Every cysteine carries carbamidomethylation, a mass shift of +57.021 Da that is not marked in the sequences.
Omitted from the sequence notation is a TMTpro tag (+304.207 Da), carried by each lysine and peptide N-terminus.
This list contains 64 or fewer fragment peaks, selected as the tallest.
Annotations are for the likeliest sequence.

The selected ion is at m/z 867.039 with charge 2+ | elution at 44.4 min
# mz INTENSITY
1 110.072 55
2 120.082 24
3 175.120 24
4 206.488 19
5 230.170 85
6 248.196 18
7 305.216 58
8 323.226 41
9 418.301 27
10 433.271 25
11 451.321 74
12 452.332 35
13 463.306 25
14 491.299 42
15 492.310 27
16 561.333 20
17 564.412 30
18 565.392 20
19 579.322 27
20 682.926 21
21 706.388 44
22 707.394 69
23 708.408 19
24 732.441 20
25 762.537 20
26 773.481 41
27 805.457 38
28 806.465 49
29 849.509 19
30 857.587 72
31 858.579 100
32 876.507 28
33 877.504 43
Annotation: whole tag at 305.216, y1 at 451.321, a1 at 463.306, b1 at 491.299, y2 at 564.412, b3 at 706.388, b4 at 805.457, y5 at 857.587, b5 at 876.507
Candidate: WSQVAPPVLK
Est. probability: 0.99
Theoretical neutral mass: 1732.0533 Da; Share of listed intensity explained: 33%; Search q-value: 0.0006; Protein's organism: Mus musculus; Precursor neutral mass: 1732.063 Da

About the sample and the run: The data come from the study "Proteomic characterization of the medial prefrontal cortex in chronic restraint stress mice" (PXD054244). Species sampled: Mus musculus. The protease here was trypsin. Acquisition instrument: Orbitrap Fusion Lumos.